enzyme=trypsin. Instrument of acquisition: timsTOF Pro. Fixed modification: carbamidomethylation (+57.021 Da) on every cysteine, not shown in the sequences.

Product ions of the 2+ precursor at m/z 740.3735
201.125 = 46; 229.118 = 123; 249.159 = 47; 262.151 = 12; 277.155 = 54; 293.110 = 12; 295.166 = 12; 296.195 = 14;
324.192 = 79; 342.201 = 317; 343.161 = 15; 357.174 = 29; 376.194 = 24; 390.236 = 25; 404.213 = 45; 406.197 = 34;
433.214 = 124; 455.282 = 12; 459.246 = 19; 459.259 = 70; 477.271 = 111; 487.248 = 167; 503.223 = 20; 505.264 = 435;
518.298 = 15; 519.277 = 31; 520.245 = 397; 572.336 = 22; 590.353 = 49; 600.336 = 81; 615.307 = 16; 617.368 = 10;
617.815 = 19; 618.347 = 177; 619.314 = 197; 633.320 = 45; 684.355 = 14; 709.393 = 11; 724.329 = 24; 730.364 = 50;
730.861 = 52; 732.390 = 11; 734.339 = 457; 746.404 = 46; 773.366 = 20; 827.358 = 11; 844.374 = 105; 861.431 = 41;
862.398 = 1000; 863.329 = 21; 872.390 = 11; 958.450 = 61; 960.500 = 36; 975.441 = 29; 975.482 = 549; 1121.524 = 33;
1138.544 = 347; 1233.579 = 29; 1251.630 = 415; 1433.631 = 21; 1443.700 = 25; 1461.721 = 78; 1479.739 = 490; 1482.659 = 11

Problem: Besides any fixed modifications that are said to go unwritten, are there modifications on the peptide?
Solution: None.

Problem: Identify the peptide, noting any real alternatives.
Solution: EVLYIQDVSGNSR (confidence 99%)

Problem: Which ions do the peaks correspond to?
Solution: 201.13 -> a2, 229.12 -> b2, 249.16 -> internal LY-CO, 262.15 -> y2, 277.16 -> internal LY, 324.19 -> b3-H2O, 342.20 -> b3, 343.16 -> internal QDV, 357.17 -> internal IQD, 376.19 -> y3, 390.24 -> internal LYI, 433.21 -> y4, 477.27 -> a4, 487.25 -> b4-H2O, 503.22 -> y5-NH3, 505.26 -> b4, 518.30 -> internal LYIQ, 520.25 -> y5, 590.35 -> a5, 600.34 -> b5-H2O, 618.35 -> b5, 619.31 -> y6, 734.34 -> y7, 746.40 -> b6, 861.43 -> b7, 862.40 -> y8, 958.45 -> y9-NH3, 960.50 -> b8, 975.48 -> y9, 1121.52 -> y10-NH3, 1138.54 -> y10, 1251.63 -> y11, 1479.74 -> precursor

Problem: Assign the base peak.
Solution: The signal at m/z 862.398 corresponds to y8, namely the last 8 residues (QDVSGNSR), charge 1+.

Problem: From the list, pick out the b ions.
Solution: b2, b3, b4, b5, b6, b7 and b8.